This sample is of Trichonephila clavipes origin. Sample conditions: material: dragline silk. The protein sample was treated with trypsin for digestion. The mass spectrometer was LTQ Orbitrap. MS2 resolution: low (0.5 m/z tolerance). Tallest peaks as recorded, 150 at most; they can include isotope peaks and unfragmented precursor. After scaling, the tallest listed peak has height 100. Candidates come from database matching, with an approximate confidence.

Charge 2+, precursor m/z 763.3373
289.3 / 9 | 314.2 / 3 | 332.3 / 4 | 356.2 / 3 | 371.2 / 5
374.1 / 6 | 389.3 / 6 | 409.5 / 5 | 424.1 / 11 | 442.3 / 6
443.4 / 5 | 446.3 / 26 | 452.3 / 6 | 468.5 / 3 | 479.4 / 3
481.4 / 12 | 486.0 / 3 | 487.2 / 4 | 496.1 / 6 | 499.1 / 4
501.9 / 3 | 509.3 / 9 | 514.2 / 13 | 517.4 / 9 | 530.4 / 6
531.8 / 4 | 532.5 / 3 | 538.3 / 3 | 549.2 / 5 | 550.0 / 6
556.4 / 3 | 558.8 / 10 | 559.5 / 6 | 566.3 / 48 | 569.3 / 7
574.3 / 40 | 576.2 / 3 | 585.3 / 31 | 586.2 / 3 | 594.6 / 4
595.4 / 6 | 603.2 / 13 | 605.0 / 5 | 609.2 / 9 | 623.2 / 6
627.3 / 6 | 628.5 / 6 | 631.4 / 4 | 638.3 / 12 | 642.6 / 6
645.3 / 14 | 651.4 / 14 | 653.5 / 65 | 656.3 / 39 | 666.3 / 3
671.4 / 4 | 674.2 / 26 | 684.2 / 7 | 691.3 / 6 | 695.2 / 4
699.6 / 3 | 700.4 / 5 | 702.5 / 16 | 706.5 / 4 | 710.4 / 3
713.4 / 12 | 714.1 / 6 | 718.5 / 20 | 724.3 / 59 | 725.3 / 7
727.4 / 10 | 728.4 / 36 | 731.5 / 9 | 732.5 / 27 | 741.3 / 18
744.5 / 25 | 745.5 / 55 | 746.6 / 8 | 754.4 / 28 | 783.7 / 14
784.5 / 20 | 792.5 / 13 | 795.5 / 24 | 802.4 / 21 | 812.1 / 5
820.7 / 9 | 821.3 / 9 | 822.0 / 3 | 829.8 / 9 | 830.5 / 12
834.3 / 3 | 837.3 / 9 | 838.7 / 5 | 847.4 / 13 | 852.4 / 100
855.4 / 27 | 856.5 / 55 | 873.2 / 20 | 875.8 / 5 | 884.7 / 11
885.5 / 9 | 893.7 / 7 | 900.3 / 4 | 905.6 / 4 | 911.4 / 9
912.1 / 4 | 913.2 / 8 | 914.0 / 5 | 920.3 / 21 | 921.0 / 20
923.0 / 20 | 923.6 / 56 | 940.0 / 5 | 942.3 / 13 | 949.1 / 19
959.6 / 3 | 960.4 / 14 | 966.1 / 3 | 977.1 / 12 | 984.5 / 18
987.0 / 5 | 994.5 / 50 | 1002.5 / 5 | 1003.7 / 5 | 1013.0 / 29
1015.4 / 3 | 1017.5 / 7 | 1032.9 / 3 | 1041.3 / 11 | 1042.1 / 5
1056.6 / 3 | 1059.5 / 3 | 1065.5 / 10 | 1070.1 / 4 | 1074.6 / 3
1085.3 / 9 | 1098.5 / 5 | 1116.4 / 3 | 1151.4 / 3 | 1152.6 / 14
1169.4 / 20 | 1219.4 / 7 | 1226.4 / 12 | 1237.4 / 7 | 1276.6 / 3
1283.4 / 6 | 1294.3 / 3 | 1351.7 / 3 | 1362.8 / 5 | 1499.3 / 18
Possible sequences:
1) GSGGDSAAAGAASGGYGGR (confidence 0.99)
Elemental formula: C59H92N22O26; Theoretical neutral mass: 1524.6553 Da; Precursor mass error: +3.1 ppm; Intensity explained: 43%; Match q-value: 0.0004; Protein match: Major ampullate spidroin 1B variant 1 (MaSp1B1, A0A8X6WIH2); Species: Trichonephila clavipes; Observed mass: 1524.660 Da
Ions assigned: 289.3 is y(3); 356.2 is b(5)-H2O; 374.1 is b(5); 452.3 is y(4); 509.3 is y(5); 514.2 is b(7)-H2O; 566.3 is y(6); 585.3 is b(8)-H2O; 586.2 is b(8)-H2O+i; 603.2 is b(8); 653.5 is y(7); 656.3 is b(9)-H2O; 674.2 is b(9); 706.5 is y(8)-H2O; 713.4 is b(10)-H2O; 724.3 is y(8); 725.3 is y(8)+i; 731.5 is b(10); 754.4 is prec-H2O²⁺; 784.5 is b(11)-H2O; 795.5 is y(9); 802.4 is b(11); 852.4 is y(10); 855.4 is b(12)-H2O; 873.2 is b(12); 923.6 is y(11); 942.3 is b(13)-H2O; 960.4 is b(13); 994.5 is y(12); 1017.5 is b(14); 1056.6 is b(15)-H2O; 1065.5 is y(13); 1074.6 is b(15); 1152.6 is y(14); 1219.4 is b(16)-H2O; 1237.4 is b(16); 1276.6 is b(17)-H2O; 1351.7 is b(18)